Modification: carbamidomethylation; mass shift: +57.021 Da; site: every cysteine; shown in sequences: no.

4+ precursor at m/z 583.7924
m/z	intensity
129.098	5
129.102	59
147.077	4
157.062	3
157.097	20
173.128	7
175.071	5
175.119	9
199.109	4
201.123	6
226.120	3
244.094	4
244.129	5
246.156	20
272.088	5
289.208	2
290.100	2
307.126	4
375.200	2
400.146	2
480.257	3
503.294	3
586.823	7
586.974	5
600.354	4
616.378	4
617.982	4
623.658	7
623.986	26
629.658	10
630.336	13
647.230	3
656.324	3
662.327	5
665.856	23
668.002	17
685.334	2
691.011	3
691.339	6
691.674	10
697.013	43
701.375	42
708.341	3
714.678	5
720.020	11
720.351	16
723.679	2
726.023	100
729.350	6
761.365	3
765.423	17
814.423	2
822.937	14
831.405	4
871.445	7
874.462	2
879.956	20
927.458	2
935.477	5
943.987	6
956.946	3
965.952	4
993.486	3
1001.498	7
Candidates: {"[Carbamyl]-LSSDQNDKAASAAREELKEAR": "very high, 99%"}
PTMs: carbamylation on the N-terminus | Chemical formula: C93H158N32O38 | Calculated mass: 2331.1415 Da | Precursor mass error: -0.4 ppm | Explained intensity: 79% | Bonds covered: 17 of 20 | Source protein: Lamin-B2 (LMNB2, Q03252) | Position in protein: 291-311 | Neutral mass: 2331.140 Da
Identified fragments: a1 129.10, SS-CO internal 147.08, SS-H2O internal 157.06, b1 157.10, SS internal 175.07, y1 175.12, b2-H2O 226.12, DQ internal 244.09, b2 244.13, y2 246.16, SSD-H2O internal 272.09, SSD internal 290.10, y3 375.20, y4 503.29, y10++ 586.82, y16+++ 586.97, y5 616.38, y17+++ 629.66, y11++ 630.34, y12++ 665.86, y18+++ 668.00, y19+++ 697.01, y13++ 701.38, b20+++ 720.02, b20+++ M+1 720.35, y20+++ 726.02, y14++ 765.42, y15-NH3++ 814.42, y15++ 822.94, y16-NH3++ 871.45, y7 874.46, y16++ 879.96, y17-NH3++ 935.48, y17++ 943.99, y18++ 1001.50

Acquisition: Sampled organism(s): Homo sapiens. Conditions of this sample: clinical group: histologically normal; time: adult; material: natural killer cells; extract: basic reversed-phase peptide fractionation; method: basic reversed-phase fractionation, LTQ Orbitrap Elite; fraction: 01. For digestion, trypsin was used. Ion dissociation was performed by HCD.